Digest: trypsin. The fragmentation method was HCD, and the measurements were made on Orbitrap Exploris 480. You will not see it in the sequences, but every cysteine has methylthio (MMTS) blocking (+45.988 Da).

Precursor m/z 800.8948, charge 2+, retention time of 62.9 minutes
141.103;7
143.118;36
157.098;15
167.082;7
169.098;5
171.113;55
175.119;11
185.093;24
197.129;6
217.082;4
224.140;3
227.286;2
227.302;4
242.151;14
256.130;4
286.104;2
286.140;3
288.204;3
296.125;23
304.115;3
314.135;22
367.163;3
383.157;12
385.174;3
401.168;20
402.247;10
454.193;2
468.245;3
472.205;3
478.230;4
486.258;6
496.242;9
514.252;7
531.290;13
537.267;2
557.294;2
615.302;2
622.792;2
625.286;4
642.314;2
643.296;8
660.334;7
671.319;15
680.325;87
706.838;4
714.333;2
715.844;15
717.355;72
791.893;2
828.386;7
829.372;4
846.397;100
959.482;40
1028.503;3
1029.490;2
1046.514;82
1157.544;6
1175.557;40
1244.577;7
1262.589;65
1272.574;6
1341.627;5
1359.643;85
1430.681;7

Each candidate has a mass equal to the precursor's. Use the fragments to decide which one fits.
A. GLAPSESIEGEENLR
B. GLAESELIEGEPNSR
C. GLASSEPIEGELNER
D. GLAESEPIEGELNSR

Best fit: A
Matched b and y fragment ions: 18 for A, 7 for B, 13 for C and 7 for D.

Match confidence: 0.99
Assigned peaks: 141.10 is int(AP-CO); 143.12 is a2; 157.10 is int(PS-CO); 167.08 is int(PS-H2O); 169.10 is int(AP); 171.11 is b2; 175.12 is y1; 185.09 is int(PS); 217.08 is int(SE); 224.14 is b3-H2O; 242.15 is b3; 256.13 is int(APS); 286.10 is int(SES-H2O); 288.20 is y2; 296.13 is int(PSE-H2O); 304.12 is int(SES); 314.14 is int(PSE); 385.17 is int(APSE); 401.17 is int(PSES); 402.25 is y3; 514.25 is int(PSESI); 531.29 is y4; 537.27 is b6-H2O; 622.79 is y11-H2O 2+; 642.31 is b7; 643.30 is int(PSESIE); 660.33 is y5; 671.32 is y12-H2O 2+; 680.33 is y12 2+; 706.84 is y13-H2O 2+; 715.84 is y13 2+; 717.36 is y6; 791.89 is precursor-H2O 2+; 828.39 is y7-H2O; 829.37 is y7-NH3; 846.40 is y7; 959.48 is y8; 1028.50 is y9-H2O; 1029.49 is y9-NH3; 1046.51 is y9; 1157.54 is y10-H2O; 1175.56 is y10; 1244.58 is y11-H2O; 1262.59 is y11; 1341.63 is y12-H2O; 1359.64 is y12; 1430.68 is y13